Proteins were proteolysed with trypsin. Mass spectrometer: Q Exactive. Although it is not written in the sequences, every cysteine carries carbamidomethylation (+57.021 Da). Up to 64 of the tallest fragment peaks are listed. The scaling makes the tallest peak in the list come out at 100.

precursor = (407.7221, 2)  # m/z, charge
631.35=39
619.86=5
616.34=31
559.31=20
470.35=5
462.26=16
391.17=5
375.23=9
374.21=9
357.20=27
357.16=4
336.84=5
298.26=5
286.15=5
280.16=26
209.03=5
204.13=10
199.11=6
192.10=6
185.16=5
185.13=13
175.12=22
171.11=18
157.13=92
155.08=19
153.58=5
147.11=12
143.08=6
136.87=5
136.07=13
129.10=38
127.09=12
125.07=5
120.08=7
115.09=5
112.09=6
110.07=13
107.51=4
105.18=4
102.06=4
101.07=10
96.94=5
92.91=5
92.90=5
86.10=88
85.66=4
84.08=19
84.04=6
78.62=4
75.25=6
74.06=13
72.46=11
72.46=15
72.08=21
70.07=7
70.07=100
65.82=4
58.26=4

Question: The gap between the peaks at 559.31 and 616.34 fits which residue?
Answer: Observed 57.03, residue mass 57.02, matched to glycine (G).

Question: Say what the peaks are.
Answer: 175.12 [y1], 375.23 [y3], 462.26 [y4], 559.31 [y5], 280.16 [y5^2+], 616.34 [y6], 357.20 [y7^2+], 199.11 [b2], 74.06 [a1], 171.11 [a2], 127.09 [int. PG-28], 155.08 [int. PG], 70.07 [P immonium], 86.10 [L/I immonium], 112.09 [R-17 immonium]

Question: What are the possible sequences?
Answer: TPGPSSLR
Match probability: 0.99

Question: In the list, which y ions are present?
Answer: y1, y3, y4, y5, y6 and y7.

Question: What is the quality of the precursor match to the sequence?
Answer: The m/z should be 407.7245 in theory, so the error is -5.9 ppm.